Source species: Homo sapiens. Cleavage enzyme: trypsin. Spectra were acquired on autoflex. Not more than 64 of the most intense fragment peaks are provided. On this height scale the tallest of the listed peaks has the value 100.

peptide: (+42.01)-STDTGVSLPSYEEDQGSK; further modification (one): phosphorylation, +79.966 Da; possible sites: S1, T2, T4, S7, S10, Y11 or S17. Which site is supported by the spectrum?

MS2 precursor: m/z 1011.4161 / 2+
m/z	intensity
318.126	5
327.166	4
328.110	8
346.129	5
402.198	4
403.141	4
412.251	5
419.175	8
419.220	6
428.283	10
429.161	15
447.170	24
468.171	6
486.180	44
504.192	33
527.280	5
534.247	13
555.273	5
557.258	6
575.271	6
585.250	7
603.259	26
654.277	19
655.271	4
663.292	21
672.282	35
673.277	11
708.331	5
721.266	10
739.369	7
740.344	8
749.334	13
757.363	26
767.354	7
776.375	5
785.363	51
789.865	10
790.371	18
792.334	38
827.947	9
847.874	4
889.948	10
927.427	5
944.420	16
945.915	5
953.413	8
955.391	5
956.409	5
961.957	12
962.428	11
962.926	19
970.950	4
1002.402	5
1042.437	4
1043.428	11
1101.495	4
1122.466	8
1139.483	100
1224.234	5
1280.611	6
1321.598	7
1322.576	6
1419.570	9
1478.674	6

Placement on S7 fits b4 at 447.170, b5 at 504.192 and b6 at 603.259; placement on T4 does not. y9 at 1042.437 and y10 at 1139.483: consistent with S7, not with S10. S7 fits y8 at 955.391, y9 at 1042.437 and y10 at 1139.483; the alternative, Y11, fails to. The answer is S7, corresponding to (+42.01)-STDTGVS(+79.97)LPSYEEDQGSK.

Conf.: 99%
Labelled peaks: 1139.483 [y10] | 785.363 [b8-H3PO4] | 486.180 [b5-H2O] | 792.334 [y7] | 672.282 [b7-H3PO4] | 504.192 [b5] | 603.259 [b6] | 447.170 [b4] | 663.292 [y6] | 962.926 [p-H3PO4^2 isotope] | 790.371 [y15-H3PO4^2 isotope] | 429.161 [b4-H2O] | 534.247 [y5] | 962.428 [p-H3PO4^2] | 721.266 [int(PSYEED)] | 789.865 [y15-H3PO4^2] | 1419.570 [y12] | 1122.466 [y10-NH3] | 328.110 [b3-H2O] | 419.175 [a4] | 585.250 [b6-H2O] | 1321.598 [y12-H3PO4] | 419.220 [y4] | 346.129 [b3] | 1002.402 [p-H2O^2] | 318.126 [a3] | 955.391 [y8] | 402.198 [y4-NH3] | 1042.437 [y9]